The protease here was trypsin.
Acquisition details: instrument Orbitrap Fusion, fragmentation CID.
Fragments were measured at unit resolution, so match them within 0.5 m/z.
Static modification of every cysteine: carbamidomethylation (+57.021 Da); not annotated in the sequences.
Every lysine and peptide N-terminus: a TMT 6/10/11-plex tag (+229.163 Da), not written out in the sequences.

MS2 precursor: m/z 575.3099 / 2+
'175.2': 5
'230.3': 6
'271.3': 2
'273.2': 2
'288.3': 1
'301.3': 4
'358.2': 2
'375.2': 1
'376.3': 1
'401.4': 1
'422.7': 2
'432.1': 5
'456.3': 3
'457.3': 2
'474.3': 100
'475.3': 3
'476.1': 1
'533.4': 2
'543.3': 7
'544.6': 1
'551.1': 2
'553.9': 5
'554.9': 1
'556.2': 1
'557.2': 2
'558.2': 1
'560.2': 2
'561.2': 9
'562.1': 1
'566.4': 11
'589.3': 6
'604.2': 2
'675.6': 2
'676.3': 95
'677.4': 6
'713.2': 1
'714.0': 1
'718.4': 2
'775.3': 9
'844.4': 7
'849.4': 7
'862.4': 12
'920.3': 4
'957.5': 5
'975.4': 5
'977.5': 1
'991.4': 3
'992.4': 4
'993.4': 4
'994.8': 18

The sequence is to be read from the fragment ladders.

Given a precursor m/z of 575.3099 and a charge of 2+, the neutral mass equals 1148.605 Da.

Starting from water plus a proton (19.018), the y series reads from the C-terminus:
y1 175.2: +156.2 = R
y3 375.2: +200.0 = a gap, perhaps A + E, or L/I + S, or T + V
y4 474.3: +99.1 = V
y5 589.3: +115.0 = D
y6 718.4: +129.1 = E
y7 849.4: +131.0 = M
Delta (MH+ - last y): 300.2 = A with the terminal +229.16

Starting from a proton (1.007), the b series reads from the N-terminus:
b1 301.3: +300.3 = A with the terminal +229.16
b2 432.1: +130.8 = M
b3 561.2: +129.1 = E
b4 676.3: +115.1 = D
b5 775.3: +99.0 = V
b6 862.4: +87.1 = S
b7 975.4: +113.0 = L/I
End of the b ladder to MH+ - H2O: 156.2 = R

The assignment is AMEDVSIR, and calculation gives its mass as 1148.606 Da. Caveat: nothing in these steps tells L from I.

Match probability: 0.99
Assigned peaks:
175.2 y_1
375.2 y_3
474.3 y_4
589.3 y_5
718.4 y_6
849.4 y_7
301.3 b_1
432.1 b_2
561.2 b_3
676.3 b_4
775.3 b_5
862.4 b_6
975.4 b_7
456.3 y_4-H2O
543.3 b_3-H2O
844.4 b_6-H2O
957.5 b_7-H2O
533.4 a_3
566.4 p-H2O++
475.3 y_4 iso1
562.1 b_3 iso1
677.4 b_4 iso1